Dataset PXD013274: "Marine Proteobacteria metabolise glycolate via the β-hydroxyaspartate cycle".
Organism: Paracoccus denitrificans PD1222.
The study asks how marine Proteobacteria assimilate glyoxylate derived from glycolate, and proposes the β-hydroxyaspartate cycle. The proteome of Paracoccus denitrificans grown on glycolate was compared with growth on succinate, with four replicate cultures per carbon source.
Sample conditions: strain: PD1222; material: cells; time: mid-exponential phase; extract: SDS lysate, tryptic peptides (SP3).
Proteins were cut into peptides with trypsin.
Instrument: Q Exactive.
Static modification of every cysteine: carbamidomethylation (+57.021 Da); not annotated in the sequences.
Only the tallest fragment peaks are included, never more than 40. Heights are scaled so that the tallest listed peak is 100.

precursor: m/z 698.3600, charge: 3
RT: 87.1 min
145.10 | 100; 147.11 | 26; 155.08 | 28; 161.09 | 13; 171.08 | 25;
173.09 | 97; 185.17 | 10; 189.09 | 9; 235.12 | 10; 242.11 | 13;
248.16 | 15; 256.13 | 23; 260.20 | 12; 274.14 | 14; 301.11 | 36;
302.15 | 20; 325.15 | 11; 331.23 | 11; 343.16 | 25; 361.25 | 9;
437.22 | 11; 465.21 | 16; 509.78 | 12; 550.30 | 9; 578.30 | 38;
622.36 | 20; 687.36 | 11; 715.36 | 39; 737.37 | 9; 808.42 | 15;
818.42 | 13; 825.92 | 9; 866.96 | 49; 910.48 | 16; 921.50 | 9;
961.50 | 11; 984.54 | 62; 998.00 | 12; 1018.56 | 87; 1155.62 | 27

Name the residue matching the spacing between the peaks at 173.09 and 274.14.
Here the gap is 101.05, a match for threonine (T) with its residue mass of 101.05.

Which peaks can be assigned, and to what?
147.11 [y1], 260.20 [y2], 331.23 [y3], 622.36 [y5], 808.42 [y7], 921.50 [y8], 1018.56 [y9], 509.78 [y9 2+], 1155.62 [y10], 818.42 [y14 2+], 866.96 [y15 2+], 910.48 [y16 2+], 173.09 [b2], 274.14 [b3], 155.08 [b2-H2O], 256.13 [b3-H2O], 343.16 [b4-H2O], 145.10 [a2], 161.09 [int TS-CO], 171.08 [int TS-H2O], 189.09 [int TS], 235.12 [int HP], 242.11 [int SPG], 302.15 [int PGF], 465.21 [int PGFY], 715.36 [int PGFYLH]

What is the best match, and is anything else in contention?
TATSPGFYLHPLADYQALK - firm

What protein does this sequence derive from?
Glycosyltransferase family 29 (Sialyltransferase) (Pden_2774, A1B5R4), residues 115 to 133.

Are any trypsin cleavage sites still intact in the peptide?
Missed sites: 0.

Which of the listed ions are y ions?
y1, y2, y3, y5, y7, y8, y9, y10, y14, y15 and y16.